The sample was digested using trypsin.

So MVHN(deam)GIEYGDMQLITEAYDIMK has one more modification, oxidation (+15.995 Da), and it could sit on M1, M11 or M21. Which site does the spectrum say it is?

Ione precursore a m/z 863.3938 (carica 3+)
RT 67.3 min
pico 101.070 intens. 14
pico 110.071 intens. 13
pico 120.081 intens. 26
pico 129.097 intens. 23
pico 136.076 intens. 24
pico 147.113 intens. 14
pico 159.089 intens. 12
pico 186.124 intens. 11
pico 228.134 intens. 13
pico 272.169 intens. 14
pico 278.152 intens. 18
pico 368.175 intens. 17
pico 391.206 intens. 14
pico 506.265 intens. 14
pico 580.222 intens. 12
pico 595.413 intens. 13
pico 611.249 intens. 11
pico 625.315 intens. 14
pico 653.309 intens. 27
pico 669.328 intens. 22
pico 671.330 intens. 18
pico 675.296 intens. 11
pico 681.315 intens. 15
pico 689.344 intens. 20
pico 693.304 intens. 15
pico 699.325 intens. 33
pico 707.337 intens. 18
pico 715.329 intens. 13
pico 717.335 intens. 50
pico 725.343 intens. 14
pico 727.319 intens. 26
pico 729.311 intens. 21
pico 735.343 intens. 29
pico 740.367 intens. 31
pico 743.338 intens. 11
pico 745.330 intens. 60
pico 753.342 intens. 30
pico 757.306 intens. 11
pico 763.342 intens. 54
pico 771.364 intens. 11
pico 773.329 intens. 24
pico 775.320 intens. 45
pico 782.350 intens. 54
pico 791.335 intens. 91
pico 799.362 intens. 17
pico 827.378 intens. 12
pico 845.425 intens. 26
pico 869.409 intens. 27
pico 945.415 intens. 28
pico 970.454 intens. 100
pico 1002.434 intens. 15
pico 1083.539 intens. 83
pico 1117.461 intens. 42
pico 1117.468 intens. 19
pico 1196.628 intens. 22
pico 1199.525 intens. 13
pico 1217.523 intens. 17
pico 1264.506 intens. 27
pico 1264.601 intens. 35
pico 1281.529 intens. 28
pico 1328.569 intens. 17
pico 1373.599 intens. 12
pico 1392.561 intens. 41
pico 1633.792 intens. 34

The location is M11: MVHN(deam)GIEYGDM(ox)QLITEAYDIMK. When tested against b7 at 782.350, b8 at 945.415 and b10 at 1117.461, the placement at M11 holds and the placement at M1 does not. Evidence: y8 at 970.454, y9 at 1083.539 and b12 at 1392.561. Fits M11. Does not fit M21.

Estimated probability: 95%
Identified fragments:
m/z 101.070: immonium Q
m/z 110.071: immonium H
m/z 136.076: immonium Y
m/z 147.113: y1
m/z 278.152: y2
m/z 368.175: b3
m/z 506.265: y4
m/z 625.315: a6
m/z 653.309: b6
m/z 669.328: y5
m/z 740.367: y6
m/z 782.350: b7
m/z 869.409: y7
m/z 945.415: b8
m/z 970.454: y8
m/z 1002.434: b9
m/z 1083.539: y9
m/z 1117.461: b10
m/z 1196.628: y10
m/z 1264.506: b11
m/z 1392.561: b12